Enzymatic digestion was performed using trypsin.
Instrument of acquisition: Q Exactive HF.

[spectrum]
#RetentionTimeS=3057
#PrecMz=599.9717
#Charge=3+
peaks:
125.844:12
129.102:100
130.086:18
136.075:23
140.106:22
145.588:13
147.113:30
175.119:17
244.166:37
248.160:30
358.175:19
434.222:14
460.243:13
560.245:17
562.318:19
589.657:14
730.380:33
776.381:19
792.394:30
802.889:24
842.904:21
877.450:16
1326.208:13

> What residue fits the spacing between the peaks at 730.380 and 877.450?
Taking the difference yields 147.070, in agreement with phenylalanine (F), residue mass 147.068.

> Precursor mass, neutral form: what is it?
First m/z − 1.00728, then × 3: 1796.893 Da.

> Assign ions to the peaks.
ion	m/z
y1 +K	147.113
y2 +T	248.160
y4 +GE	434.222
y5 +K	562.318
y7 +TE	792.394
y14 2+	842.904
b6	730.380
b7 +F	877.450
y1-H2O	129.102
y1-NH3	130.086

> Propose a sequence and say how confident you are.
LTDRLMFETEKGETK (0.99)

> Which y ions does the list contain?
y1, y2, y4, y5, y7 and y14.